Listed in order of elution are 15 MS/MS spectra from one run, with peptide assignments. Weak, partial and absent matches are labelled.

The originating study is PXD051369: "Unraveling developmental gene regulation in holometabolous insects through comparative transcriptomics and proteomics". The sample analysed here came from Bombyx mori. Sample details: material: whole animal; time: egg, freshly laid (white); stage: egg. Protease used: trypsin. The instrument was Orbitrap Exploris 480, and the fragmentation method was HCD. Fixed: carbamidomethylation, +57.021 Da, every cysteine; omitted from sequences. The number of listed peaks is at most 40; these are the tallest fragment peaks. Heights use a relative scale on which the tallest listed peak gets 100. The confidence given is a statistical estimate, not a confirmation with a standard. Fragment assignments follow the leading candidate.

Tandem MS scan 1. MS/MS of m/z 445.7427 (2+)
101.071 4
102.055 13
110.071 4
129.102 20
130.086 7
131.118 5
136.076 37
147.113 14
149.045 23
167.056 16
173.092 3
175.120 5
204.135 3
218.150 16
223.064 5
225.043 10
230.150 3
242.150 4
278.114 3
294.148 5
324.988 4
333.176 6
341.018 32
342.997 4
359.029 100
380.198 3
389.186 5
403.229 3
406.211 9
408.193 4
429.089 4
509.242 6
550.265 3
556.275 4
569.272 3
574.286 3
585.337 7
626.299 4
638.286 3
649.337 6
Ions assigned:
101.071,Q immonium
129.102,y1-H2O
130.086,y1-NH3
147.113,y1
218.150,y2
242.150,b2
403.229,y4
550.265,y5
585.337,y6-CH4SO
649.337,y6
First choice: IQVM[+15.9949]ANAK
Est. probability: 90%
Probably co-isolated: KYNYGAETNM[+15.9949]K, charge 3, m/z 445.54; its peaks: y2 294.148, b3 406.211, y3 408.193, y4 509.242, b4 569.272, y5 638.286

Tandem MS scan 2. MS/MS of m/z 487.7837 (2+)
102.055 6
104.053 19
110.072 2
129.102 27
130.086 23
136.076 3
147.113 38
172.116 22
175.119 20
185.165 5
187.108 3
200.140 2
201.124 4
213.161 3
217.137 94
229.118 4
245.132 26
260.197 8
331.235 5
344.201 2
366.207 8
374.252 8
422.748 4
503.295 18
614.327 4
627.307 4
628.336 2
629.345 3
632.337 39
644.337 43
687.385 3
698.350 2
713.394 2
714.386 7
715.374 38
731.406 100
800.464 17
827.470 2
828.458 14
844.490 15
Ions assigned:
129.102,y1-H2O
130.086,y1-NH3
147.113,y1
260.197,y2
331.235,y3
627.307,b6-NH3
644.337,b6
698.350,b7-NH3
715.374,b7
800.464,a8
828.458,b8
First choice: RLTGTDAIK
Est. probability: 90%
Probably co-isolated: MIVEEAKR, charge 2, m/z 488.27; its peaks: y1 175.119, b2 245.132, b3 344.201, y3 374.252, y4 503.295, y5 632.337, y6 731.406, y7 844.490

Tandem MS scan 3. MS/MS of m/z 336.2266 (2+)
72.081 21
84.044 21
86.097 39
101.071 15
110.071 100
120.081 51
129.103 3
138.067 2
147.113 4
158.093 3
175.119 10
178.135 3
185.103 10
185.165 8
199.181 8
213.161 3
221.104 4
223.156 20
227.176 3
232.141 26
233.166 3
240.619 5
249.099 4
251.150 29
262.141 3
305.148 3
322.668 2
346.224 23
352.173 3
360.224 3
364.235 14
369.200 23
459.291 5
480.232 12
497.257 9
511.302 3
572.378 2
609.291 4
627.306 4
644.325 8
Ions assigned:
72.081,V immonium
86.097,L/I immonium
129.103,y1-H2O
147.113,y1
185.165,a2
213.161,b2
360.224,y4
459.291,y5
572.378,y6
First choice: VLVAAAK
Est. probability: 95%
Probably co-isolated: HLLFQHGR, charge 3, m/z 336.52; its peaks: y1 175.119, y2 232.141, b2 251.150, b3 364.235, y3 369.200, y4 497.257, b4 511.302, y5 644.325

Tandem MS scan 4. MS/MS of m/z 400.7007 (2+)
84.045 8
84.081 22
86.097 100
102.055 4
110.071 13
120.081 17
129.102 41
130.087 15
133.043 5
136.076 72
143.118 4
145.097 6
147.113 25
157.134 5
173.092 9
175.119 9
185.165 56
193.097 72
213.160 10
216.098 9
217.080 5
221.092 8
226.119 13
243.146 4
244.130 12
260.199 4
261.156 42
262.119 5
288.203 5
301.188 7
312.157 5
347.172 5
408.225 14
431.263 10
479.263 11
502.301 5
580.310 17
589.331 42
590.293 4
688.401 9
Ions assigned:
84.081,K-NH3 immonium
120.081,F immonium
129.102,y1-H2O
130.087,y1-NH3
136.076,Y immonium
145.097,TA-CO internal
147.113,y1
173.092,TA internal
193.097,a2
221.092,b2
243.146,y2-H2O
244.130,y2-NH3
261.156,y2
262.119,FN internal
408.225,y3
479.263,y4
580.310,y5
First choice: GYTAFNK
Est. probability: 99%
Probably co-isolated: LVSAGINK, charge 2, m/z 401.24; its peaks: b2 213.160, y4 431.263, y5 502.301, y6 589.331, y7 688.401

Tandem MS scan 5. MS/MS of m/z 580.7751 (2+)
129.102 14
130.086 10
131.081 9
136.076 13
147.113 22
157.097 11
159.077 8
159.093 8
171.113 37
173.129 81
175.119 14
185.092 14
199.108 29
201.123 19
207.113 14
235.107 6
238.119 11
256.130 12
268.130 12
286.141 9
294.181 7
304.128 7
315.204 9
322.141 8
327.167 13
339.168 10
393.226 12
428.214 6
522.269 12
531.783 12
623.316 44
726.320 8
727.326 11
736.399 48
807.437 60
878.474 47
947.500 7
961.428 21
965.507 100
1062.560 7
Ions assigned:
129.102,y1-H2O
130.086,y1-NH3
147.113,y1
173.129,a2
201.123,b2
294.181,y2
726.320,y6
First choice: SLSFCSNAFK
Est. probability: 90%

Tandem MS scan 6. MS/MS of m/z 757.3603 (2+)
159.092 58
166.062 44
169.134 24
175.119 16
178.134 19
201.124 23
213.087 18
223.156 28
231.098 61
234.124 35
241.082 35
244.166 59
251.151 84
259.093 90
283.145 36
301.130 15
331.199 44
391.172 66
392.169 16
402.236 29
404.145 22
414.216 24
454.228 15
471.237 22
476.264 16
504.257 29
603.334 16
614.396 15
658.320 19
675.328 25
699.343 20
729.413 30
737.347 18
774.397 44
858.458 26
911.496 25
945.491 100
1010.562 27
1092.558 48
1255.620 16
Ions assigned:
231.098,a2
241.082,b2-H2O
244.166,y2
259.093,b2
331.199,y3
402.236,y4
404.145,b3-H2O
729.413,y7
858.458,y8
945.491,y9
1092.558,y10
1255.620,y11
First choice: EEYFSEDLVASPK
Est. probability: 99%

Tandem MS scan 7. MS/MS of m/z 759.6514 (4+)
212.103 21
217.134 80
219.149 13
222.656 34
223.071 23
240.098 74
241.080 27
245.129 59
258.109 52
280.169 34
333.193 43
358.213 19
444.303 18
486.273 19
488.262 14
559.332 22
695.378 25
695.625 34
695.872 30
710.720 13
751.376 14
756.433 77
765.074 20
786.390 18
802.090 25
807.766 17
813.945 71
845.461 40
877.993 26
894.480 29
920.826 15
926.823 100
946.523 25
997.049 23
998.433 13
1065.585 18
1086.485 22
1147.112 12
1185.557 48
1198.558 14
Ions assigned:
217.134,PF-CO internal
222.656,y3++
240.098,b2-H2O
241.080,b2-NH3
245.129,PF internal
258.109,b2
280.169,y4++
358.213,PFL internal
444.303,y3
486.273,QPFL internal
559.332,y4
695.378,y23++++
695.625,y23++++ isotope
695.872,y23++++ 2nd isotope
710.720,y18+++
756.433,y13++
765.074,y19+++
786.390,PFLQYH internal
807.766,y20+++
813.945,y14++
845.461,y21+++
877.993,y15++
894.480,y22+++
926.823,y23+++
946.523,y16++
997.049,y17++
1065.585,y18++
1147.112,y19++
First choice: EQPFLQYHTHKDGVLVINIEDDRIR
Est. probability: 99%

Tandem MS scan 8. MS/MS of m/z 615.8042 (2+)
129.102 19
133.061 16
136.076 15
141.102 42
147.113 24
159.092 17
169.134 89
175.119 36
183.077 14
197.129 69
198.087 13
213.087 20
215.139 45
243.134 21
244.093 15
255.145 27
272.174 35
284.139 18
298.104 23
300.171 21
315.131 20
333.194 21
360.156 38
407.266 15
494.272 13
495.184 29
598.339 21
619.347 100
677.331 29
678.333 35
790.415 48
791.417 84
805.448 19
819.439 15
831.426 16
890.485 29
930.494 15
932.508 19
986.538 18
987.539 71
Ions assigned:
129.102,y1-H2O
147.113,y1
183.077,b2
298.104,b3
407.266,y3
495.184,b5-H2O
619.347,y5
805.448,y7
First choice: [-17.0265]-QADQSVPDFLK
Est. probability: 99%

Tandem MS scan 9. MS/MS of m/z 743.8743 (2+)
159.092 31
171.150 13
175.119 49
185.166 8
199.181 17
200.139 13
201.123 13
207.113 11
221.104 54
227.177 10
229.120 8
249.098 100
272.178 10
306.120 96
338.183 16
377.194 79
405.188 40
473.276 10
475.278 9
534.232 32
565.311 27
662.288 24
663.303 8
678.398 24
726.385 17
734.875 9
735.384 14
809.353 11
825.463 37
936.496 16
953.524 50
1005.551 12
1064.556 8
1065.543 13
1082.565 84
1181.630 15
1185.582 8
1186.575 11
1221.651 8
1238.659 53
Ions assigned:
175.119,y1
201.123,VE-CO internal
221.104,a2
229.120,VE internal
249.098,b2
306.120,b3
338.183,y2
377.194,a4
405.188,b4
534.232,b5
565.311,y4
662.288,b6
678.398,y5
734.875,prec-H2O++
735.384,prec-H2O++ isotope
809.353,b7
825.463,y6
936.496,y7-NH3
953.524,y7
1064.556,y8-H2O
1065.543,y8-NH3
1082.565,y8
1181.630,y9
1238.659,y10
First choice: [-17.0265]-QHGVEQFINLYR
Est. probability: 99%

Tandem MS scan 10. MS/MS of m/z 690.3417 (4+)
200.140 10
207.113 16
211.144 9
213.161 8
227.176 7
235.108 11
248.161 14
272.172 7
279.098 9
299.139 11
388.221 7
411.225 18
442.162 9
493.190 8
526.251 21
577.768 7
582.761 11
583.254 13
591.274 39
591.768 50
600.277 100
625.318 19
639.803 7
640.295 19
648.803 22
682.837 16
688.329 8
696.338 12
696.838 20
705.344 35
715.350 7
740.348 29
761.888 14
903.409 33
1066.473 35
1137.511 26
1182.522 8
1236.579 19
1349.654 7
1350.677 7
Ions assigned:
211.144,PL internal
213.161,IV internal
227.176,LI internal
235.108,b4-NH3++
248.161,y2
279.098,YD internal
411.225,y3
442.162,YYD internal
493.190,YDVD internal
526.251,y4
591.274,b10-H2O++
591.768,b10-NH3++
600.277,b10++
625.318,y5
639.803,b11-H2O++
640.295,b11-NH3++
648.803,b11++
696.338,b12-H2O++
696.838,b12-NH3++
705.344,b12++
740.348,y6
761.888,b13++
903.409,y7
1066.473,y8
1137.511,y9
1182.522,b10-NH3
1236.579,y10
1349.654,y11
First choice: QKDNIHDFSNPLIVAYYDVDYTK
Est. probability: 99%

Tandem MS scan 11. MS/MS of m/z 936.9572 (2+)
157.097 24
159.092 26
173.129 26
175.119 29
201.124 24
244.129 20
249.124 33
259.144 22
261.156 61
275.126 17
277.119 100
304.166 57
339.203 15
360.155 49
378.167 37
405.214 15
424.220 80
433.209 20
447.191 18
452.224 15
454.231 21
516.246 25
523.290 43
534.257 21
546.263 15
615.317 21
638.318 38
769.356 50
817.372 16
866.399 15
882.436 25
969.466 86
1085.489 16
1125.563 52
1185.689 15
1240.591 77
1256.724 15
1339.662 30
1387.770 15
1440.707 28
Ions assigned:
157.097,b2
173.129,TV-CO internal
201.124,TV internal
244.129,y2-NH3
249.124,FE-CO internal
261.156,y2
277.119,FE internal
304.166,b3
360.155,FET-H2O internal
378.167,FET internal
405.214,a4
424.220,y3
433.209,b4
447.191,SIMD internal
516.246,b5-H2O
523.290,y4
534.257,b5
615.317,b6-H2O
638.318,y5
769.356,y6
882.436,y7
969.466,y8
1125.563,y10
1240.591,y11
1339.662,y12
1440.707,y13
First choice: GVFETVDGVSIMDVYNK
Est. probability: 99%

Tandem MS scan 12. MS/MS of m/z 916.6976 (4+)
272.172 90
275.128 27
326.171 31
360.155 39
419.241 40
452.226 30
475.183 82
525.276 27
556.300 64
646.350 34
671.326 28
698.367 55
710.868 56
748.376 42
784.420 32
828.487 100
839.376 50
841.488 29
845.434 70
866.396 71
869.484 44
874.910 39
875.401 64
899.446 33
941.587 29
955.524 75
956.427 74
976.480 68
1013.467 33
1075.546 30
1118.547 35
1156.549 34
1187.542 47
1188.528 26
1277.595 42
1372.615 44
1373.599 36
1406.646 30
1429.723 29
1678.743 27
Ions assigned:
272.172,y2
326.171,DPL internal
360.155,PFD internal
419.241,y3
475.183,PFDD internal
556.300,y4
671.326,y5
784.420,y6
839.376,y14++
841.488,b8
866.396,y15-NH3++
874.910,y15++
899.446,y7
955.524,b9
956.427,y16++
1156.549,y9
1372.615,y11
1429.723,b13
First choice: GKVELNSINPFDDPLIYAGTFSEEQDLDHFPR
Est. probability: 90%
Probably co-isolated: HHWYLEPSMYESDVMFFVYNR, charge 3, m/z 917.41; its peaks: b2 275.128, y3 452.226, y5 698.367, y6 845.434, y7 976.480, y8 1075.546, y10 1277.595, y11 1406.646

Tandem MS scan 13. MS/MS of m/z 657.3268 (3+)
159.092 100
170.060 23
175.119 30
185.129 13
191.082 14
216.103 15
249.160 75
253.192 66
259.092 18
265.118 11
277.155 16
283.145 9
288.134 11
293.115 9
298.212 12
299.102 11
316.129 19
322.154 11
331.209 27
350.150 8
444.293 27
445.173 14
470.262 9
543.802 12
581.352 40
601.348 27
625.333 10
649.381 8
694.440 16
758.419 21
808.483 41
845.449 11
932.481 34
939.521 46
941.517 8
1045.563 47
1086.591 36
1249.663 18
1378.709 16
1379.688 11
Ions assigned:
159.092,W immonium
175.119,y1
249.160,a2
259.092,EE internal
265.118,EY-CO internal
277.155,b2
288.134,WE-CO internal
293.115,EY internal
316.129,WE internal
322.154,YW-CO internal
331.209,y3
350.150,YW internal
444.293,y4
445.173,WEE internal
470.262,y8++
543.802,y9++
581.352,y5
625.333,y10++
694.440,y6
808.483,y7
939.521,y8
1086.591,y9
1249.663,y10
1378.709,y11
First choice: LYWEEYFMNLHLGVR
Est. probability: 99%

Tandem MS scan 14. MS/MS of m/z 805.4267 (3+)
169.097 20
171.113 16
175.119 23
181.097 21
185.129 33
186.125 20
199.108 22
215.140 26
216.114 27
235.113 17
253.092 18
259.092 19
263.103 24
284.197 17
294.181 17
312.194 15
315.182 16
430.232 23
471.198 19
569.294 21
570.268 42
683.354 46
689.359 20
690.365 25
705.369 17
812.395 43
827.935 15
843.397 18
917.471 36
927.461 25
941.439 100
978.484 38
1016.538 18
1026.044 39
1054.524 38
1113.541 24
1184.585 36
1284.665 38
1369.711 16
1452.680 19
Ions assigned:
215.140,y2-H2O
263.103,b2
689.359,y6
705.369,b13-H2O++
827.935,b15++
978.484,b18++
First choice: DFLKPLADHAFATLNADDILLT
Est. probability: 60%
Could also be: none of these (confidence 40%)

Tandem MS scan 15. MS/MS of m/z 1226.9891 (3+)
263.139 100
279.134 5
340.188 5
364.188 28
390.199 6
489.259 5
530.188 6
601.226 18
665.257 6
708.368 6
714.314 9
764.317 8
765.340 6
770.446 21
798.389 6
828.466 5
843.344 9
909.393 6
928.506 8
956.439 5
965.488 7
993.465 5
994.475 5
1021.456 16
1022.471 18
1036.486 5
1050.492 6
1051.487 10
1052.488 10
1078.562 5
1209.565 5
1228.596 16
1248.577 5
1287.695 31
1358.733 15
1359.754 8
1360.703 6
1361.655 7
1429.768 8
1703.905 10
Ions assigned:
390.199,y4
489.259,y5
708.368,b7
770.446,y8
928.506,y10
965.488,b9
1078.562,b10
1287.695,y13
1358.733,y14
1429.768,y15
First choice: GAHSLLEWALSTAEAGVVLAATTAAPYVSAPLAVGDAK
Est. probability: 90%